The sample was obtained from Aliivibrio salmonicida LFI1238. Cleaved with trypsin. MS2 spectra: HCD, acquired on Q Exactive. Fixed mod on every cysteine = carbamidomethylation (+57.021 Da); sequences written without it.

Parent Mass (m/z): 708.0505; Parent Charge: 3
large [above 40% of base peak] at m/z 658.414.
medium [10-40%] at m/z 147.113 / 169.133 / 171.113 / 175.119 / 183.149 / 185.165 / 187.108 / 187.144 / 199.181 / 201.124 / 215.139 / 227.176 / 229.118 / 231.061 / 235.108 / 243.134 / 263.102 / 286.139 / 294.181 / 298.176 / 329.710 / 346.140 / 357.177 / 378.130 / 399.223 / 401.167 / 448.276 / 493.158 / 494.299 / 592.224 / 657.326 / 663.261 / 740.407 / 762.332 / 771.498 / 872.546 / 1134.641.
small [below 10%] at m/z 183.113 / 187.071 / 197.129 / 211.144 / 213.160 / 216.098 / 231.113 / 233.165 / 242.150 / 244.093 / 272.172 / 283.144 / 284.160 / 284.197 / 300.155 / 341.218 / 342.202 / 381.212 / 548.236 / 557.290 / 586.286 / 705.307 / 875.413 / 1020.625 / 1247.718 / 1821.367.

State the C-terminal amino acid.
K (lysine).

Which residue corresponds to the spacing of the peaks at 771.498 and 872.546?
It works out to 101.048, which fits threonine (T) (residue mass 101.048).

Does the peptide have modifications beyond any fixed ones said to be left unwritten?
Nope.

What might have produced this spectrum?
AVDDFDVIIDFTLPISTLK
Confidence: 0.99
Other possibilities: -

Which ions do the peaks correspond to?
- y1+, 147.113
- b2+, 171.113
- b3+, 286.139
- internal-PIS, 298.176
- y6++, 329.710
- internal-IID, 342.202
- internal-DDF, 378.130
- internal-PIST, 399.223
- b4+, 401.167
- y4+, 448.276
- internal-DDFD, 493.158
- b5+, 548.236
- y6+, 658.414
- b6+, 663.261
- b7+, 762.332
- y7+, 771.498
- y8+, 872.546
- b8+, 875.413
- y10+, 1134.641
- y11+, 1247.718